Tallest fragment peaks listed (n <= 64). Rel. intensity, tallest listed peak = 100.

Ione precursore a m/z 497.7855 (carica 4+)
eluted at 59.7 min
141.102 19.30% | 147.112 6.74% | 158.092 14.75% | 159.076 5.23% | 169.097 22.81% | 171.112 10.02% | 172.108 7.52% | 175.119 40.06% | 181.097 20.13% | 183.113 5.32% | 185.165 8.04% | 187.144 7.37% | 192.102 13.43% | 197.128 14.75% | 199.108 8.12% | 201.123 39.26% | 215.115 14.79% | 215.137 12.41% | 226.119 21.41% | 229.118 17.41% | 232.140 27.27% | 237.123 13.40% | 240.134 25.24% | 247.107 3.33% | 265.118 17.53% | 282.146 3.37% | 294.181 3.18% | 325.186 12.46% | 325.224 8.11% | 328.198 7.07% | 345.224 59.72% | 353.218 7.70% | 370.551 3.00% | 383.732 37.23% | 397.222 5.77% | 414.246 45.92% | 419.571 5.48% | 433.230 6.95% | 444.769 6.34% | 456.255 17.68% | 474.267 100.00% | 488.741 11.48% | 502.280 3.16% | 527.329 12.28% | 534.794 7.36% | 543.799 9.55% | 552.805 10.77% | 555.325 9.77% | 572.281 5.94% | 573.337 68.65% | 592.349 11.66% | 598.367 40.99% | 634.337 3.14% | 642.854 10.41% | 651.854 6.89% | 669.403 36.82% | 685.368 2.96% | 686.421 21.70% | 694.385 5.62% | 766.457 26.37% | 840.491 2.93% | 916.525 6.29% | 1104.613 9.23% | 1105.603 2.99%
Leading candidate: YTKKAPQVSTPTLVEIGR
Probability correct: 0.99
Mods: none | Elemental formula: C89H150N24O27 | Theoretical neutral mass: 1987.1102 Da | Precursor error: +1.3 ppm | Backbone bonds with an ion: 11 of 17 | Protein: Albumin (ALB, P35747) | Measured neutral mass: 1987.113 Da | Order taken from the database: Y1-T2, K3-A5, P6-V8, P11-T12
Matched peaks: 175.119 (y1); 232.140 (y2); 345.224 (y3); 474.267 (y4); 573.337 (y5); 686.421 (y6); 265.118 (b2); 592.349 (b5); 916.525 (b8); 502.280 (b9²⁺); 1104.613 (b10); 552.805 (b10²⁺); 651.854 (b12²⁺); 158.092 (y1-NH3); 215.115 (y2-NH3); 328.198 (y3-NH3); 456.255 (y4-H2O); 555.325 (y5-H2O); 247.107 (b2-H2O); 543.799 (b10-H2O²⁺); 642.854 (b12-H2O²⁺); 237.123 (a2); 141.102 (int. AP-CO); 169.097 (int. AP); 171.112 (int. IG); 181.097 (int. TP-H2O); 187.144 (int. TL-CO); 197.128 (int. TL-H2O); 199.108 (int. TP); 215.137 (int. TL); 226.119 (int. PQ); 325.186 (int. PQV)
Further peaks fit a co-eluting peptide: DIPAALPAAR, 2+, precursor 497.79. Ions: 229.118 (b2); 414.246 (y4); 527.329 (y5); 598.367 (y6); 669.403 (y7); 766.457 (y8)

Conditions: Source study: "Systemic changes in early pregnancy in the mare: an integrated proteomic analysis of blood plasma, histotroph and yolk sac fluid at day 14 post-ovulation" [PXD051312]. The analysed material came from Equus caballus. Plasma lysed in Na2CO3 with inhibitors, sonicated, urea/thiourea denatured, reduced (DTT), alkylated (iodoacetamide), Lys-C/trypsin digested, lipids precipitated with formic acid, desalted; processed in batches of 12; LC-MS/MS on Orbitrap (Exactive Plus / Exploris 480). The protein sample was treated with trypsin for digestion. The peptide ions were fragmented by HCD.